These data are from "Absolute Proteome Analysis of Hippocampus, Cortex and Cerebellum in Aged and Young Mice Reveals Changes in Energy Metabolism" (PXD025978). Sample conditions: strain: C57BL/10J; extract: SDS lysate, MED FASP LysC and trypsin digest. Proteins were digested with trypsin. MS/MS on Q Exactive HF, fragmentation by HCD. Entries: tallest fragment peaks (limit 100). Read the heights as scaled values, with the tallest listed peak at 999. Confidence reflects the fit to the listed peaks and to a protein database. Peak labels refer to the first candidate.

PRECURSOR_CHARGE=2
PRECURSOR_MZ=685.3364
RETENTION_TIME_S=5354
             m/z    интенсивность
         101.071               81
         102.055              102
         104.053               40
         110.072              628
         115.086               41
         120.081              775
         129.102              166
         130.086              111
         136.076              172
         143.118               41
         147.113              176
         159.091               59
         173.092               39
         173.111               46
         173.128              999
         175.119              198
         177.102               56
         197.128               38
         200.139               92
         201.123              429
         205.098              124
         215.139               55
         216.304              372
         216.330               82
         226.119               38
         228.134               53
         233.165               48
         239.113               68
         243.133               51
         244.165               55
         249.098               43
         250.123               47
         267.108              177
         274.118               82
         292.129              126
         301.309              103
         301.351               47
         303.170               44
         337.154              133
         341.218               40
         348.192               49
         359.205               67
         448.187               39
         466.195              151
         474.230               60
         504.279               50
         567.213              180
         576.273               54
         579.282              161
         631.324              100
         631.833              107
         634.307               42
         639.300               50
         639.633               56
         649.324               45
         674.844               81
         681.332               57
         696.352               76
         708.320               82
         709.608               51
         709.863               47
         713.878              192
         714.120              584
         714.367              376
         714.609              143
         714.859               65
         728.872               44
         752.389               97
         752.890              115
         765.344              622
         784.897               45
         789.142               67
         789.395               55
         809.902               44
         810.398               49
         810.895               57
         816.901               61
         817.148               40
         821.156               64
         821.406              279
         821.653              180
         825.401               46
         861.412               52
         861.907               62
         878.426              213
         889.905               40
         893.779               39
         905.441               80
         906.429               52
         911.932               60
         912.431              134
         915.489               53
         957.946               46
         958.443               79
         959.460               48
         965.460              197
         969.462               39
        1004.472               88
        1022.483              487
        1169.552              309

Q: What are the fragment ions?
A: 102.055 [imm E], 120.081 [imm F], 129.102 [y1-H2O+], 130.086 [y1-NH3+], 147.113 [y1+], 173.128 [a2+], 177.102 [int. FG-CO], 201.123 [b2+], 205.098 [int. FG], 215.139 [int. EI-CO], 243.133 [int. EI], 250.123 [y2+], 274.118 [int. FGS-H2O], 292.129 [int. FGS], 337.154 [y3+], 348.192 [b3+], 448.187 [y4-H2O+], 466.195 [y4+], 474.230 [b5-H2O+], 576.273 [y11-H2O++], 579.282 [y5+], 708.320 [y6+], 765.344 [y7+], 878.426 [y8+], 965.460 [y9+], 1004.472 [y10-H2O+], 1022.483 [y10+], 1169.552 [y11+]

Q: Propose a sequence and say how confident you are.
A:
1) SLFGSIGEIESCK (0.99)

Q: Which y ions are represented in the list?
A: y1, y2, y3, y4, y5, y6, y7, y8, y9, y10 and y11.

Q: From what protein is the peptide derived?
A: ELAV-like protein 4 (Elavl4, Q61701), residues 69 to 81 (not unique: other genes encoding it, 1).

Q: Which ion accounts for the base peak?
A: That's a2+ at m/z 173.128, in other words the first 2 residues (SL), charge 1+, minus CO.